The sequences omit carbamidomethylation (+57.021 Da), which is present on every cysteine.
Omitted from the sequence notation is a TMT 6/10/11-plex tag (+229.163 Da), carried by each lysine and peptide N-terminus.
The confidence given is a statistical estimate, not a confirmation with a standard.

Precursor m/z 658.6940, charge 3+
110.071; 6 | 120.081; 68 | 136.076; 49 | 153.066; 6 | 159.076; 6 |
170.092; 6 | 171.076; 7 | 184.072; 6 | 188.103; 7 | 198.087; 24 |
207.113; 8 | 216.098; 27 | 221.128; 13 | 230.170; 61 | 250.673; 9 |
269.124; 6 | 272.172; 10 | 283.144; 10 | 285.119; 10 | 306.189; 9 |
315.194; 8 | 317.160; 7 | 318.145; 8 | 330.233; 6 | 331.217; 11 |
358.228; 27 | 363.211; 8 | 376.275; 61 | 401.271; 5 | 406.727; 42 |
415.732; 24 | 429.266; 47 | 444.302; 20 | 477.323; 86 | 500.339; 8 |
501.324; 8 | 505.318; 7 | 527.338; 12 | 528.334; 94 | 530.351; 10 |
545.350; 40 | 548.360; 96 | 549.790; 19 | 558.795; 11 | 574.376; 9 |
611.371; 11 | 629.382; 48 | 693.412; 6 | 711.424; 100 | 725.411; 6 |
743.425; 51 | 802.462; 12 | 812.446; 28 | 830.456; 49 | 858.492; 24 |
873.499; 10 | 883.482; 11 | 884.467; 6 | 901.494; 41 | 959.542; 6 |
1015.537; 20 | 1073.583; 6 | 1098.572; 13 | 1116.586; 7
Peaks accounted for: {"y1 +K": 376.28, "y2 +T": 477.32, "y3 +A": 548.36, "y4 +Y": 711.42, "y5 +F": 858.49, "y6 +T": 959.54, "y7 +N": 1073.58, "b1 +Q": 358.23, "b2 +A": 429.27, "b3 +V": 528.33, "b4 +T": 629.38, "b5 +N": 743.43, "b6 +S": 830.46, "b7 +A": 901.49, "b8 +N": 1015.54, "b9 +T": 1116.59, "y3-H2O": 530.35, "y4-H2O": 693.41, "b4-H2O": 611.37, "b5-H2O": 725.41, "b6-H2O": 812.45, "b7-H2O": 883.48, "b7-NH3": 884.47, "b9-H2O": 1098.57, "a1": 330.23, "a2": 401.27, "a3": 500.34, "a6": 802.46, "a7": 873.50, "int. SA": 159.08, "int. TN-CO": 188.10, "int. TN-H2O": 198.09, "int. TN": 216.10, "imm(F)": 120.08, "imm(Y)": 136.08, "whole tag": 230.17}
Assignment: QAVTNSANTFYATK (firm, 99%)
Molecular formula: C82[13C]8H142N20[15N]2O27
Monoisotopic mass: 1973.0624 Da
Explained intensity: 77%
Bonds covered: 13 of 13
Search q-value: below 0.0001
Protein's organism: Drosophila melanogaster
Measured neutral mass: 1973.060 Da

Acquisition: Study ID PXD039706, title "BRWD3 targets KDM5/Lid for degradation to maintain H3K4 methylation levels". Species sampled: Drosophila melanogaster. Digested with trypsin. Peptides were fragmented with HCD and the spectra were recorded on Orbitrap Fusion.